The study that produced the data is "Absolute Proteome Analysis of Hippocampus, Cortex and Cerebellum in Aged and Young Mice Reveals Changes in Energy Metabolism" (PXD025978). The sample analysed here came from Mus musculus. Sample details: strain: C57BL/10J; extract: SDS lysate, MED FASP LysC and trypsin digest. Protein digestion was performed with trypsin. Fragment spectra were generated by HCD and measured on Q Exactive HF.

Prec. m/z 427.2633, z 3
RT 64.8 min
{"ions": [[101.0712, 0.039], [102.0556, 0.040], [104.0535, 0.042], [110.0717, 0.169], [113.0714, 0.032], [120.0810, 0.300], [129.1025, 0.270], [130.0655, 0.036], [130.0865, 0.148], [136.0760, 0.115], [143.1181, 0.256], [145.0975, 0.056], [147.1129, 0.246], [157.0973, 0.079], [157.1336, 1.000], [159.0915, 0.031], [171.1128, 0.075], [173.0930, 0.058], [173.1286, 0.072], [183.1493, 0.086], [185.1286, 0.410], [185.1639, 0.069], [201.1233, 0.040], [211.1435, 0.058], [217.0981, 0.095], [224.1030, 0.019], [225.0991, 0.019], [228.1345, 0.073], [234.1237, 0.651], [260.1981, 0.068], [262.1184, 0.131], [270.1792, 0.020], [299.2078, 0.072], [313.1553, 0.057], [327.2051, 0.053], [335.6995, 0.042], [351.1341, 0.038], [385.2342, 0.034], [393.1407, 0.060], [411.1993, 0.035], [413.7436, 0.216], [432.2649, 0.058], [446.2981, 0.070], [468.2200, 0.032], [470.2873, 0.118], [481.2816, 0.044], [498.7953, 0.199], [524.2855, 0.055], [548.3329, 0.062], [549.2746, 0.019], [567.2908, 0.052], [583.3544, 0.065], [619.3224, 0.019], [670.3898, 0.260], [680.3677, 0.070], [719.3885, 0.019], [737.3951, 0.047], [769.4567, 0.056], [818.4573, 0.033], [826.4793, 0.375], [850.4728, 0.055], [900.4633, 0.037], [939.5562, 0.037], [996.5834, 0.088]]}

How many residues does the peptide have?
The peptide is 13 residues long.

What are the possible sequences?
ALVGLGVSHSVLK (prob. 99%)

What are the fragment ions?
imm(H): 110.0717
y1-H2O: 129.1025
y1-NH3: 130.0865
int GL-CO: 143.1181
y1: 147.1129
int VG: 157.0973
a2: 157.1336
int GL: 171.1128
b2: 185.1286
int SH: 225.0991
int GLG: 228.1345
y2: 260.1981
int LVG: 270.1792
int VGLG: 327.2051
y6²⁺: 335.6995
y7²⁺: 385.2342
int VSHS: 411.1993
y8²⁺: 413.7436
y4: 446.2981
y9²⁺: 470.2873
y10²⁺: 498.7953
y11²⁺: 548.3329
y5: 583.3544
y6: 670.3898
y7: 769.4567
y8: 826.4793
y9: 939.5562
y10: 996.5834

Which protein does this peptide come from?
Cytochrome b-c1 complex subunit 2, mitochondrial (Uqcrc2, Q9DB77), residues 219 to 231.

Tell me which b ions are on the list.
b2.

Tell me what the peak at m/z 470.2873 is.
The m/z 470.2873 peak is y9²⁺, meaning the last 9 residues (LGVSHSVLK), charge 2+.